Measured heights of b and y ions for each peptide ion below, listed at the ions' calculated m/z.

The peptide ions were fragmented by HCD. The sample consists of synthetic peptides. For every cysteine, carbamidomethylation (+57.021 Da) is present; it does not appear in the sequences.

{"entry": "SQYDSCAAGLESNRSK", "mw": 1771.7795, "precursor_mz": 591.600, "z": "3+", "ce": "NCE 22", "mz_array": [216.098, 379.161, 445.738, 481.257, 494.188, 516.775, 596.791, 640.307, 697.820, 779.352], "intensity_array": [280, 31, 2, 3, 8, 8, 11, 59, 194, 1000], "assignment": ["b2+", "b3+", "y8++", "y9++", "b4+", "y10++", "y11++", "y12++", "y13++", "y14++"]}

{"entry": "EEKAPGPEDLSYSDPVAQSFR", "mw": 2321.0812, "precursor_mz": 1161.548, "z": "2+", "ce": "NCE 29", "mz_array": [175.119, 259.092, 322.187, 387.187, 409.219, 458.225, 537.278, 555.277, 608.315, 612.299, 804.436, 838.394, 855.902, 884.413, 919.463, 932.939, 953.421, 968.458, 1006.495, 1032.505, 1066.505, 1097.027, 1153.537, 1169.559, 1256.591, 1316.600, 1369.675, 1484.702, 1518.659, 1710.797, 1767.818, 1864.871, 1935.908], "intensity_array": [44, 17, 18, 79, 70, 455, 44, 14, 79, 26, 768, 26, 50, 38, 55, 1000, 58, 279, 117, 144, 22, 56, 202, 94, 186, 13, 133, 68, 148, 65, 57, 367, 44], "assignment": ["y1+", "b2+", "y2+", "b3+", "y3+", "b4+", "y4+", "b5+", "y5+", "b6+", "y7+", "b8+", "y15++", "y16++", "y8+", "y17++", "b9+", "y18++", "y9+", "y19++", "b10+", "y20++", "b11+", "y10+", "y11+", "b12+", "y12+", "y13+", "b14+", "y15+", "y16+", "y17+", "y18+"]}

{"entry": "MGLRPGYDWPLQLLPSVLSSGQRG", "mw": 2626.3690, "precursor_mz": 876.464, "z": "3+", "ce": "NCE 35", "mz_array": [417.220, 458.254, 494.265, 504.252, 538.753, 587.279, 591.284, 612.329, 643.821, 704.369, 707.850, 764.392, 803.437, 890.419, 987.522, 1076.498, 1100.606, 1163.619, 1213.690, 1286.635, 1341.749, 1414.694, 1454.833, 1527.778], "intensity_array": [29, 80, 34, 39, 59, 116, 118, 30, 18, 135, 37, 38, 50, 443, 1000, 263, 109, 14, 56, 77, 38, 52, 20, 23], "assignment": ["y4+", "b4+", "y10++", "y5+", "b9++", "b10++", "y6+", "b6+", "b11++", "y7+", "b12++", "b13++", "y8+", "b8+", "y10+", "b9+", "y11+", "y21++", "y12+", "b11+", "y13+", "b12+", "y14+", "b13+"]}

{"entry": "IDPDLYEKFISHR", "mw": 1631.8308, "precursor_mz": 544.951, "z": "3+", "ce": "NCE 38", "mz_array": [175.119, 229.118, 312.178, 326.171, 394.232, 399.210, 512.294, 540.285, 596.827, 654.341, 659.362, 702.867, 787.457, 916.500, 1079.563], "intensity_array": [897, 515, 101, 649, 99, 693, 449, 76, 266, 224, 1000, 499, 728, 650, 457], "assignment": ["y1+", "b2+", "y2+", "b3+", "y6++", "y3+", "y4+", "y8++", "y9++", "y10++", "y5+", "y11++", "y6+", "y7+", "y8+"]}

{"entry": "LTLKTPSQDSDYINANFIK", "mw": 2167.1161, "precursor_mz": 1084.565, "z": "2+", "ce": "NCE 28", "mz_array": [147.113, 215.139, 260.197, 407.265, 456.318, 557.366, 592.345, 706.388, 806.386, 819.472, 856.910, 920.957, 954.971, 977.499, 982.536, 984.536, 1028.023, 1184.595, 1186.595, 1299.622, 1462.742, 1611.765, 1712.813], "intensity_array": [39, 117, 102, 81, 407, 1000, 41, 198, 27, 36, 77, 206, 95, 158, 113, 108, 45, 132, 106, 97, 81, 701, 157], "assignment": ["y1+", "b2+", "y2+", "y3+", "b4+", "b5+", "y5+", "y6+", "y14++", "y7+", "y15++", "y16++", "b17++", "y17++", "y8+", "b9+", "y18++", "y10+", "b11+", "y11+", "b13+", "y14+", "y15+"]}

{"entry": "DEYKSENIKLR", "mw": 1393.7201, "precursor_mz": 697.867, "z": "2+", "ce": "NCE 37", "mz_array": [175.119, 245.077, 288.203, 408.140, 416.298, 430.253, 494.301, 529.382, 575.833, 623.267, 643.425, 772.468, 859.500, 987.595, 1150.658], "intensity_array": [186, 282, 63, 19, 89, 20, 115, 48, 74, 12, 156, 195, 1000, 292, 107], "assignment": ["y1+", "b2+", "y2+", "b3+", "y3+", "y7++", "y8++", "y4+", "y9++", "b5+", "y5+", "y6+", "y7+", "y8+", "y9+"]}

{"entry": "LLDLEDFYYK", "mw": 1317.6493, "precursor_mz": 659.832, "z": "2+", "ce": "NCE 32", "mz_array": [147.113, 227.175, 310.176, 342.202, 473.239, 620.308, 735.335, 864.377, 977.461, 1092.488, 1205.573], "intensity_array": [103, 312, 207, 303, 202, 170, 188, 289, 222, 1000, 203], "assignment": ["y1+", "b2+", "y2+", "b3+", "y3+", "y4+", "y5+", "y6+", "y7+", "y8+", "y9+"]}